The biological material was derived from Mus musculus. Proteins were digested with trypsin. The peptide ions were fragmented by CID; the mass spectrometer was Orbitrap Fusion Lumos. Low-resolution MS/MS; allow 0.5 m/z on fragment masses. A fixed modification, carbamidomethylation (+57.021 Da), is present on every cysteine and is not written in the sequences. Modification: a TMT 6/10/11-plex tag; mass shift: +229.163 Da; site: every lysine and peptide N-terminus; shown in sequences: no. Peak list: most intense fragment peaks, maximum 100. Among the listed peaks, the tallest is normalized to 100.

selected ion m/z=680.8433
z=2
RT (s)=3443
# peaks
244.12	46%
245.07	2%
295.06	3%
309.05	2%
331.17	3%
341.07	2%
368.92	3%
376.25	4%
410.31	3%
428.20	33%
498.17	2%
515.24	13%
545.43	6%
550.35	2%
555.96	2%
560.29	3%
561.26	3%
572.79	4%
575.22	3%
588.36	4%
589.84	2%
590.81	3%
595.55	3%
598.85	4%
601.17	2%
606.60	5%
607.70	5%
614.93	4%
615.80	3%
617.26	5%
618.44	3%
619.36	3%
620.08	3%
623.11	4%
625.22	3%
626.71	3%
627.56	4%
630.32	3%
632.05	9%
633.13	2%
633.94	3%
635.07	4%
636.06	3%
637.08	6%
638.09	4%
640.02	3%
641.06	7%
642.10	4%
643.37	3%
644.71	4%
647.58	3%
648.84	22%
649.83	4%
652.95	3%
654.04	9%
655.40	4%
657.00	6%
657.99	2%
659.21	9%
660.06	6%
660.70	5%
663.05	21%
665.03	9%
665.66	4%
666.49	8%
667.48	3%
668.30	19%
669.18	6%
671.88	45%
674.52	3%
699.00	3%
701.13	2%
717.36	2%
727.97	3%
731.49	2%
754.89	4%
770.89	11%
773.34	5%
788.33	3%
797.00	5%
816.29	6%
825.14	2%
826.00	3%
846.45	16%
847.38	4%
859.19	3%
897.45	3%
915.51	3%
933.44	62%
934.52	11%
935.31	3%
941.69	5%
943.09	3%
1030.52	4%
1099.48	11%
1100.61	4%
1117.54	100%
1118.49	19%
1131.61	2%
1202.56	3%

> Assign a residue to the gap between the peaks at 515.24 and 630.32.
With a residue mass of 115.03, aspartate (D) matches the gap of 115.08.

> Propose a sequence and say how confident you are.
1) TLTEGDSPSPQ (confident)

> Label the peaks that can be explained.
244.12,y2
428.20,y4
498.17,y5-NH3
515.24,y5
545.43,b3
630.32,y6
671.88,p-H2O++
731.49,b5
816.29,y8
846.45,b6
847.38,b6 isotope
915.51,b7-H2O
933.44,b7
934.52,b7 isotope
1099.48,b9-H2O
1100.61,b9-H2O isotope
1117.54,b9
1118.49,b9 isotope